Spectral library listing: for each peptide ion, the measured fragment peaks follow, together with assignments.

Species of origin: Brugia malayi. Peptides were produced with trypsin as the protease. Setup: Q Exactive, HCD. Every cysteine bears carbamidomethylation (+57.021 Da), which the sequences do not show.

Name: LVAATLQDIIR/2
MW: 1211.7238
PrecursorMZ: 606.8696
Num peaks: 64
101.071 2 imm Q
104.053 12
111.173 1
111.176 2
115.050 13
115.086 2
130.065 6
132.080 11
132.102 4
136.076 1
143.081 3
143.117 2
159.091 7
167.055 5
169.075 2
170.060 2
171.112 5
175.090 12
175.118 18 y1
185.156 2
185.164 64 a2
187.086 23
187.143 6
203.084 17
203.138 8
213.159 38 b2
221.084 6
225.042 9
226.118 5 internal AAT-H2O
229.097 2
239.094 9
242.149 3 internal VAA
244.092 5
244.128 6 internal AAT
246.123 53
268.164 1
271.175 3 y2-NH3
274.102 2
274.117 100
284.196 14 b3
288.100 3
288.202 2 y2
295.102 2
299.060 4
325.187 2
334.179 17
339.202 5
355.233 2 b4
357.176 7 internal LQD
401.286 14 y3
405.157 31
429.754 2 y7++
458.183 2
476.194 22
491.786 7 y9-H2O++
500.790 2 y9++
516.312 8 y4
597.862 2 prec-H2O++
644.371 15 y5
757.456 14 y6
858.499 22 y7
929.541 11 y8
982.566 2 y9-H2O
1000.576 47 y9
Probability: 0.99

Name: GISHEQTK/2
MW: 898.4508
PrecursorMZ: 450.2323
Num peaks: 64
101.071 6 imm Q
102.055 10 imm E
110.071 75 imm H
112.087 14
115.086 8
116.071 11
122.071 9
127.086 8
128.070 6
129.065 11
129.102 62 y1-H2O
130.086 31 y1-NH3
133.043 6
136.075 7
143.081 21
143.117 100 a2
147.112 31 y1
150.066 7
155.081 8
157.133 8
158.092 9
167.092 22
171.076 22
171.112 11 b2
171.148 12
173.092 6
175.118 21
177.123 7
179.048 17
179.092 8
183.112 7
185.092 6
189.086 9
195.087 6
197.102 9 internal SH-CO
207.087 9 internal SH-H2O
208.071 12
212.102 7
214.118 9
225.097 44 internal SH
230.149 7 a3
239.113 6 internal HE-CO
248.160 14 y2
258.144 6 b3
266.079 16
267.108 9 internal HE
286.103 17
321.663 9 y5++
336.129 8 internal SHE-H2O
349.180 6
354.139 20 internal SHE
356.174 6 y6-H2O++
358.207 7 y3-H2O
365.178 20 y6++
377.156 8
462.264 9
482.197 7 internal SHEQ
487.249 6 y4-H2O
505.259 11 y4
524.246 6 b5
612.307 7
613.311 18
642.319 10 y5
729.349 33 y6
Probability: 0.99